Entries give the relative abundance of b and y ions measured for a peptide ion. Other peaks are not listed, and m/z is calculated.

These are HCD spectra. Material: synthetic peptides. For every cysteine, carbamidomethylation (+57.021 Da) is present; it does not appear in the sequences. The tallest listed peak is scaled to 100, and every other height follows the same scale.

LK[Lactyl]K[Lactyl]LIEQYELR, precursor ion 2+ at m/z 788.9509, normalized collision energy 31
175.119	27	y1
288.203	25	y2
314.207	97	b2
417.246	9	y3
419.209	1	y6++
514.324	88	b3
580.309	16	y4
627.408	15	b4
632.351	6	y9++
708.367	26	y5
732.409	10	y10++
740.492	2	b5
837.410	69	y6
869.534	1	b6
950.494	78	y7
997.593	1	b7
1063.578	91	y8
1160.656	1	b8
1263.694	100	y9
1463.810	2	y10

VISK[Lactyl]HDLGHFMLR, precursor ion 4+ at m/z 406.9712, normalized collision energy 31
175.119	21	y1
213.160	14	b2
283.660	3	y4++
288.203	10	y2
300.192	1	b3
308.171	3	b8+++
352.189	24	y5++
375.859	8	y9+++
380.700	12	y6++
419.243	25	y3
437.242	17	y7++
442.564	13	y10+++
471.575	100	y11+++
484.255	29	b12+++
494.755	15	y8++
509.270	32	y12+++
530.283	1	b9++
563.285	71	y9++
566.312	61	y4
603.817	1	b10++
637.367	1	b5
663.343	19	y10++
703.371	5	y5
706.859	34	y11++
752.394	1	b6
760.392	14	y6
873.476	16	y7
922.499	1	b8
988.503	7	y8
1125.562	2	y9

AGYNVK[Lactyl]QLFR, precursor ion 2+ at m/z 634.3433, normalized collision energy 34
129.066	10	b2
175.119	60	y1
292.129	8	b3
322.187	19	y2
406.172	9	b4
435.271	11	y3
505.241	6	b5
563.330	34	y4
763.446	100	y5
862.515	41	y6
976.557	51	y7
1139.621	5	y8

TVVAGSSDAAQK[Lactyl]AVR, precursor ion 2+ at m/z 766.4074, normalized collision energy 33
175.119	21	y1
201.123	88	b2
274.187	7	y2
300.192	35	b3
345.224	10	y3
371.229	5	b4
428.250	2	b5
545.341	10	y4
581.297	2	y11++
616.815	2	y12++
666.349	1	y13++
673.399	17	y5
744.436	27	y6
815.473	38	y7
930.500	24	y8
987.474	2	b11
1017.532	37	y9
1104.564	33	y10
1161.586	100	y11
1232.623	88	y12
1331.691	32	y13

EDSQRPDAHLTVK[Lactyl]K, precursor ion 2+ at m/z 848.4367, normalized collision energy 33
147.113	37	y1
245.077	11	b2
332.109	12	b3
347.229	100	y2
446.297	20	y3
547.345	55	y4
660.429	39	y5
797.488	37	y6
868.525	18	y7
1149.528	8	b10
1549.760	6	b13

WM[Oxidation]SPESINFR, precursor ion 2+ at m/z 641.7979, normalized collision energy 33
175.119	25	y1
322.187	4	y2
334.122	19	b2
421.154	5	b3
431.725	8	y7++
436.230	10	y3
549.314	7	y4
636.346	22	y5
765.389	9	y6
862.442	70	y7
949.474	100	y8
1096.509	12	y9

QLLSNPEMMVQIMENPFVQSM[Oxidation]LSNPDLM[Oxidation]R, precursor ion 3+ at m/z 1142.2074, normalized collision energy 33
175.119	56	y1
242.150	79	b2
322.154	27	y2
355.234	35	b3
435.238	35	y3
556.309	22	b5
647.318	100	y5
761.361	22	y6
782.404	16	b7
848.393	51	y7
913.445	18	b8
961.477	43	y8
1195.545	23	y10
1323.603	22	y11
1666.793	20	y14

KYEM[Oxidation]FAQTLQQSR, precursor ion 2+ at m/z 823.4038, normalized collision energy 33
175.119	28	y1
262.151	17	y2
292.166	18	b2
390.210	23	y3
421.208	17	b3
518.268	38	y4
631.352	38	y5
732.400	60	y6
759.356	18	y12++
860.458	87	y7
931.496	100	y8
1078.564	85	y9
1225.599	17	y10
1354.642	30	y11
1517.705	14	y12

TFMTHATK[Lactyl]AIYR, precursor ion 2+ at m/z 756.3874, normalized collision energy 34
175.119	50	y1
249.123	47	b2
338.182	12	y2
380.164	11	b3
451.266	9	y3
516.285	42	y8++
522.303	13	y4
566.809	22	y9++
632.329	13	y10++
689.308	8	b6
722.420	13	y5
823.467	54	y6
894.504	100	y7
1031.563	59	y8
1061.508	6	b9
1132.611	44	y9
1263.651	28	y10